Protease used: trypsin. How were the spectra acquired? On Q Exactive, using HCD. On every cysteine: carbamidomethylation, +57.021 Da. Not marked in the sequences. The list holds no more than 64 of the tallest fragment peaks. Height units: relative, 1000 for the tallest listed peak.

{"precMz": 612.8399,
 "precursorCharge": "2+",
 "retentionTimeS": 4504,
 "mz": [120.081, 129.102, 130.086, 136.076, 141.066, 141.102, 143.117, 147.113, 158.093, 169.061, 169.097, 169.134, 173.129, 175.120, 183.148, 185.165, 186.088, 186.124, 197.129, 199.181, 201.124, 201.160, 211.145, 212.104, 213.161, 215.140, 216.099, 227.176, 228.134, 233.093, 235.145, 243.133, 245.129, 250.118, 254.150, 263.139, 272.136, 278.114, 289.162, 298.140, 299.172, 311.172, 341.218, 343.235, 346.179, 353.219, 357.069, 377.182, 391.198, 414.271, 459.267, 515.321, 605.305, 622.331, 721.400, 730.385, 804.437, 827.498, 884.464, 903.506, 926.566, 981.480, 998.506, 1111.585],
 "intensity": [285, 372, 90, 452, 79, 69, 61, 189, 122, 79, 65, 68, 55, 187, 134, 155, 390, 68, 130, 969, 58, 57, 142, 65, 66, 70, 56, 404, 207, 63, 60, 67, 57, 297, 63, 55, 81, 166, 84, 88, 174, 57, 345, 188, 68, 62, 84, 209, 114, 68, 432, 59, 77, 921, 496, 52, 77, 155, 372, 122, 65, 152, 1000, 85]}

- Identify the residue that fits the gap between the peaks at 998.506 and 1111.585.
  Gap 113.079: leucine or isoleucine (L/I), residue mass 113.084.

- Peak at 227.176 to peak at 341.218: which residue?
  Difference 114.042, in line with asparagine (N) (residue mass 114.043).

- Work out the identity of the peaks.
  175.12 y1 +R, 289.16 y3 +GG, 459.27 y5 +GL, 622.33 y6 +Y, 721.40 y7 +V, 884.46 y8 +Y, 998.51 y9 +N, 1111.59 y10 +I, 227.18 b2 +II, 341.22 b3 +N, 158.09 y1-NH3, 272.14 y3-NH3, 605.31 y6-NH3, 981.48 y9-NH3, 199.18 a2, 228.13 int. IN, 235.15 int. YV-CO, 250.12 int. NY-CO, 263.14 int. YV, 278.11 int. NY, 377.18 int. NYV, 391.20 int. INY, 136.08 Imm-Y

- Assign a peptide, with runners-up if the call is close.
  IINYVYGLGGR
P(correct): 99%

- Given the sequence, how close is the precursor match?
  Calculated m/z: 612.8404; error: -0.8 ppm.

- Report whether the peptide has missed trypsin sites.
  No site was missed.

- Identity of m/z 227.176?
  Ion: b2. m/z: 227.176. Corresponds to the first 2 residues (II), charge 1+.